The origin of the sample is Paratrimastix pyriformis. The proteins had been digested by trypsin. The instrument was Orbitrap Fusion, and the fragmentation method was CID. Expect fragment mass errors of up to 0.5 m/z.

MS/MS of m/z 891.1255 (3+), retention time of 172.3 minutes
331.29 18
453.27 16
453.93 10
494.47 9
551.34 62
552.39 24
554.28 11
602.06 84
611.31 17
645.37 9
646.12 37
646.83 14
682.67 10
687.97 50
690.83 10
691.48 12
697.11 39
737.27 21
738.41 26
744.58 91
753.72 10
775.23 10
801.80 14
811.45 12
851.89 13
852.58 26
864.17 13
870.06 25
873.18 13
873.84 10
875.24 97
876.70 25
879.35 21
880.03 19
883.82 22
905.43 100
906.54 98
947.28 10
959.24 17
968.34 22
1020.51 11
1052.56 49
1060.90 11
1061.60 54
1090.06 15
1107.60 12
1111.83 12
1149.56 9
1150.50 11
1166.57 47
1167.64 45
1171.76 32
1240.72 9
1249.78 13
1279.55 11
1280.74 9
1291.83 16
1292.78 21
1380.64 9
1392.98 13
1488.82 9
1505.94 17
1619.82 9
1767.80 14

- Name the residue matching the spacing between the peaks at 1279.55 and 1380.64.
  The step is 101.09; threonine (T) has residue mass 101.05 and matches it.

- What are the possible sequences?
  [TMT6plex]-LAAC[Carbamidomethyl]FIDSLATLNM[Oxidation]PAWGYGVR
Conf.: high

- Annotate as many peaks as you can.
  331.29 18 y3
453.27 16 y8^2 or b6^2
453.93 10 ?
494.47 9 y4
551.34 62 y5
552.39 24 y5 13C
554.28 11 ?
602.06 84 ?
611.31 17 ?
645.37 9 b4
646.12 37 ?
646.83 14 ?
682.67 10 ?
687.97 50 b11-18^2
690.83 10 y12^2
691.48 12 ?
697.11 39 b11^2
737.27 21 y6
738.41 26 ?
744.58 91 b12-18^2
753.72 10 b12^2
775.23 10 ?
801.80 14 ?
811.45 12 ?
851.89 13 ?
852.58 26 ?
864.17 13 ?
870.06 25 ?
873.18 13 ?
873.84 10 ?
875.24 97 b14-18^2 or y16-18^2
876.70 25 ?
879.35 21 ?
880.03 19 ?
883.82 22 y16^2 or b14^2
905.43 100 y8 or b6
906.54 98 ?
947.28 10 ?
959.24 17 b16-18^2
968.34 22 b16^2
1020.51 11 b7
1052.56 49 y9
1060.90 11 b17^2
1061.60 54 ?
1090.06 15 ?
1107.60 12 b8
1111.83 12 ?
1149.56 9 y10-17
1150.50 11 ?
1166.57 47 y10
1167.64 45 ?
1171.76 32 ?
1240.72 9 ?
1249.78 13 ?
1279.55 11 y11
1280.74 9 y11 13C
1291.83 16 b10
1292.78 21 ?
1380.64 9 y12
1392.98 13 ?
1488.82 9 ?
1505.94 17 b12
1619.82 9 b13
1767.80 14 ?